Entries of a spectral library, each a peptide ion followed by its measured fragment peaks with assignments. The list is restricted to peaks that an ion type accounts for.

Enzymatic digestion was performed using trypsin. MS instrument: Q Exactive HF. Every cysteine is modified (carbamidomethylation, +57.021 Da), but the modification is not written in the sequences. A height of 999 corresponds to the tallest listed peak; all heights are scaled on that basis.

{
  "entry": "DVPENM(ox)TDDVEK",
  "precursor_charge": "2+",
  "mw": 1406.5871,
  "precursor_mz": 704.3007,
  "peak_list": [[597.252, 999, "y10(2+)"], [187.108, 888, "a2"], [199.108, 674, "internal PE-28"], [227.102, 617, "internal PE"], [967.407, 450, "y8"], [903.404, 445, "y8-64"], [1096.453, 428, "y9"], [258.144, 298, "y2-18"], [490.250, 283, "y4"], [1193.495, 256, "y10"], [341.145, 248, "internal PEN"], [706.321, 159, "y6"], [276.156, 151, "y2"], [1032.450, 133, "y9-64"], [789.364, 110, "y7-64"], [217.082, 98, "internal TD"], [375.221, 95, "y3"], [588.243, 88, "y5-17"], [215.104, 63, "b2"]]
}
Confidence: 0.99

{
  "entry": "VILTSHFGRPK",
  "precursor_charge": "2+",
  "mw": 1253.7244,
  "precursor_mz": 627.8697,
  "peak_list": [[185.165, 999, "a2"], [1042.585, 965, "y9"], [213.159, 876, "b2"], [929.491, 650, "y8"], [521.793, 509, "y9(2+)"], [604.359, 457, "y5"], [828.447, 386, "y7"], [457.291, 368, "y4"], [741.420, 342, "y6"], [465.252, 277, "y8(2+)"], [326.244, 129, "b3"], [225.098, 126, "internal SH"], [244.164, 112, "y2"], [371.212, 109, "y6(2+)"], [414.734, 99, "y7(2+)"], [215.138, 78, "internal LT"], [197.129, 66, "internal LT-18"]]
}
Confidence: 0.99

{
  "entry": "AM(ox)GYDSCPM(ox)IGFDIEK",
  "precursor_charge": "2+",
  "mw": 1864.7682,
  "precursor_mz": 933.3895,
  "peak_list": [[1065.537, 999, "y9"], [708.357, 868, "y6"], [1001.538, 700, "y9-64"], [276.101, 486, "b3"], [219.080, 293, "b2"], [504.265, 273, "y4"], [155.082, 268, "b2-64"], [651.328, 233, "y5"], [821.441, 221, "y7"], [389.241, 217, "y3"], [276.155, 154, "y2"], [258.145, 152, "y2-18"]]
}
Confidence: 0.99